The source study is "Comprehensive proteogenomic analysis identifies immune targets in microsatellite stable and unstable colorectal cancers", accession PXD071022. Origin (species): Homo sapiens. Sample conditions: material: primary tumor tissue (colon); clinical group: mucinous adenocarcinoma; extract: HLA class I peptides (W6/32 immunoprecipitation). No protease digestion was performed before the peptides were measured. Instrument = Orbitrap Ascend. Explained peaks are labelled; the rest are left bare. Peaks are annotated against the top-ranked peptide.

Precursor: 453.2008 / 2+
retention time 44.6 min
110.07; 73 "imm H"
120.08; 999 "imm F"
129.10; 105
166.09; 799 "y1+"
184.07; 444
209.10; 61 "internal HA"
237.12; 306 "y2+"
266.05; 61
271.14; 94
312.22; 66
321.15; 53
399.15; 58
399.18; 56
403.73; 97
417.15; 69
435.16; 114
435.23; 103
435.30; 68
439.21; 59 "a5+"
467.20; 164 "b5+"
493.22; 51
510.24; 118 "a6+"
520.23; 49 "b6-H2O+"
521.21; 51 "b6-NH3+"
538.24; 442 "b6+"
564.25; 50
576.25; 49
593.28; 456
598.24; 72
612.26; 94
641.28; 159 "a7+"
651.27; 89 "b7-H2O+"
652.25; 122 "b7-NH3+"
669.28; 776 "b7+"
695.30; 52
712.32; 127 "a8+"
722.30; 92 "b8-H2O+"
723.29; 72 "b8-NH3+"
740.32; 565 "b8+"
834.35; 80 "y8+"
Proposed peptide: AGNSHAMAF (prob. 99%)
Modified residues: none
Share of listed intensity explained: 70%
Backbone bonds with an ion: 5 of 8
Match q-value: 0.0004
Protein match: Protein sel-1 homolog 1 (SEL1L, Q9UBV2)
Protein positions: 407-415
Observed mass: 904.387 Da
Stretches of unproven order: G2-H5